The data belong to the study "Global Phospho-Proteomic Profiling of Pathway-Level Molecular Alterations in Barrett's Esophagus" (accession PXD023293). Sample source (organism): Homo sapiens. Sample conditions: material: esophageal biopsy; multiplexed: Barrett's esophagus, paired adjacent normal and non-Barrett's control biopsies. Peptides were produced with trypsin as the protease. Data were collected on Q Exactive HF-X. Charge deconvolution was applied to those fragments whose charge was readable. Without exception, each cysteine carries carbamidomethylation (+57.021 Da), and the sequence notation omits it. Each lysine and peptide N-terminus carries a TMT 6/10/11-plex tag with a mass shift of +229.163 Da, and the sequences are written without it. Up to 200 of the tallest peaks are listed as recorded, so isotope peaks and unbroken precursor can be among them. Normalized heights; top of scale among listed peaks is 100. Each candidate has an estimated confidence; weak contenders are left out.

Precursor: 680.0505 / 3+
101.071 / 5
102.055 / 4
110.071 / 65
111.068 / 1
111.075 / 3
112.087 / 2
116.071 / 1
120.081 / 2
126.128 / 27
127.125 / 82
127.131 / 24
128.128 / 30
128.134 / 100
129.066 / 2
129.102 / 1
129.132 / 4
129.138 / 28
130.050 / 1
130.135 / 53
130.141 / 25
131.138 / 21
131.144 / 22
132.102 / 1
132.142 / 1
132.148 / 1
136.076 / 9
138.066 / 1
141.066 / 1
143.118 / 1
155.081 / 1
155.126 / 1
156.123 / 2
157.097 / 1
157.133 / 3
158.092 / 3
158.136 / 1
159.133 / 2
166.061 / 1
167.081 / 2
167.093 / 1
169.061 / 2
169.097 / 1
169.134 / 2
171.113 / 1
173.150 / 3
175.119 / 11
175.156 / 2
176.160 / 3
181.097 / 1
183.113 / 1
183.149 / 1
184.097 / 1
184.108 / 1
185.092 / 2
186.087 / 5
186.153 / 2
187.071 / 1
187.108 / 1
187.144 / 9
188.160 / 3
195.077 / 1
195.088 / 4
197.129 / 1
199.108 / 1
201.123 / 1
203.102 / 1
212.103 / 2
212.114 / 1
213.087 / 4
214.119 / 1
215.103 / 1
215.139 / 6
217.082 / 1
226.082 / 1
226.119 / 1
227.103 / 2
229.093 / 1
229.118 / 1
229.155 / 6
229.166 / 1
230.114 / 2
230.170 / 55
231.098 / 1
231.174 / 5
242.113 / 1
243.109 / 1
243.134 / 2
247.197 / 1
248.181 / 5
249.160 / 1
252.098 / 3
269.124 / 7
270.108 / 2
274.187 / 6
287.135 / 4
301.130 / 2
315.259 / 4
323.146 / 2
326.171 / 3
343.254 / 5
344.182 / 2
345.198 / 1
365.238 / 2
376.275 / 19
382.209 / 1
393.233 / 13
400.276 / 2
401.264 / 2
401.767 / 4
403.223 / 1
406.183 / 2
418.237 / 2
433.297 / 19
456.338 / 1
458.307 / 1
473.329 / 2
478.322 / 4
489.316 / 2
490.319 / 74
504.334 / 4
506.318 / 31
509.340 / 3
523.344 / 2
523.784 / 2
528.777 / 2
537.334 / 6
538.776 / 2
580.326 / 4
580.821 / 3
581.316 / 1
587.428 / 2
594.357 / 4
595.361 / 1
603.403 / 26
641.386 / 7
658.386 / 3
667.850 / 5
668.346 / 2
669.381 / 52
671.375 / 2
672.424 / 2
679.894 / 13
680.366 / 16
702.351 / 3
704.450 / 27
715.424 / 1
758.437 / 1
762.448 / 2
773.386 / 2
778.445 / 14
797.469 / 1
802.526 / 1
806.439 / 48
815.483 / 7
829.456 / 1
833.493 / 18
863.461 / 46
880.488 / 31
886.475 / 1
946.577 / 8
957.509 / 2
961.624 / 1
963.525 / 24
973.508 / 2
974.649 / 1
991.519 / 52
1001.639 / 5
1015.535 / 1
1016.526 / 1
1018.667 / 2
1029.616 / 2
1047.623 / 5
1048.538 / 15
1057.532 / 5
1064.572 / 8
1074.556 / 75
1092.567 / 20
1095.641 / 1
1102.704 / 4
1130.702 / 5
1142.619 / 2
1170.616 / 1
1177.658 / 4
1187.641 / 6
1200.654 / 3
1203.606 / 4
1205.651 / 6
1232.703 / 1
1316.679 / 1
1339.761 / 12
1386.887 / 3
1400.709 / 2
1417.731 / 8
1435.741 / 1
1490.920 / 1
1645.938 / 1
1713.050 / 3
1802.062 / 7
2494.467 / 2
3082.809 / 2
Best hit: YLYHGQTLETLGGK
Confidence: confident, 99%
Other contenders: -
PTMs: only the fixed ones
Chemical formula: C88[13C]8H150N20[15N]2O26
Theoretical neutral mass: 2037.1301 Da
Precursor mass error: -0.2 ppm
Intensity explained: 79%
Bond coverage: 13 of 13
From protein: Transforming growth factor-beta-induced protein ig-h3 (TGFBI, Q15582)
Position in protein: 448-461
Precursor neutral mass: 2037.130 Da
Order not fixed by the main ion series: none
Peak labels: y1+ at 376.275, y2+ at 433.297, y3+ at 490.319, y4+ at 603.403, y5+ at 704.450, y6+ at 833.493, y7+ at 946.577, y8+ at 1047.623, y10+ at 1232.703, b1+ at 393.233, b2+ at 506.318, b3+ at 669.381, b4+ at 806.439, b5+ at 863.461, b6+ at 991.519, b7+ at 1092.567, b8+ at 1205.651, b9++ at 667.850, b10+ at 1435.741, y6-H2O+ at 815.483, y8-H2O+ at 1029.616, b6-H2O+ at 973.508, b7-H2O+ at 1074.556, b8-H2O+ at 1187.641, b9-H2O+ at 1316.679, b10-H2O+ at 1417.731, a1+ at 365.238, a2+ at 478.322, a3+ at 641.386, a4+ at 778.445, a6+ at 963.525, a7+ at 1064.572, a8+ at 1177.658, int. LG-CO at 143.118, int. GQ-CO at 158.092, int. HG-CO at 167.093, int. LG at 171.113, int. GQ at 186.087, int. TL-CO at 187.144, int. HG at 195.088, int. TL-H2O at 197.129, int. ET-CO at 203.102, int. QT-H2O at 212.103, int. ET-H2O at 213.087, int. TL at 215.139, int. QT at 230.114, int. ET at 231.098, int. LE at 243.134, int. GQT-H2O at 269.124, int. GQT at 287.135, int. YH at 301.130, int. HGQ at 323.146, int. TLE-H2O at 326.171, int. TLE at 344.182, imm(Q) at 101.071, imm(E) at 102.055, imm(H) at 110.071, imm(Y) at 136.076, intact tag at 230.170, tag reporter at 126.128, tag reporter at 127.125, tag reporter at 127.131, tag reporter at 128.128, tag reporter at 128.134, tag reporter at 129.132, tag reporter at 129.138, tag reporter at 130.135, tag reporter at 130.141, tag reporter at 131.138, tag reporter at 131.144, imm(H) isotope at 111.075, tag reporter isotope at 132.142, tag reporter isotope at 132.148, intact tag isotope at 231.174, b9++ isotope at 668.346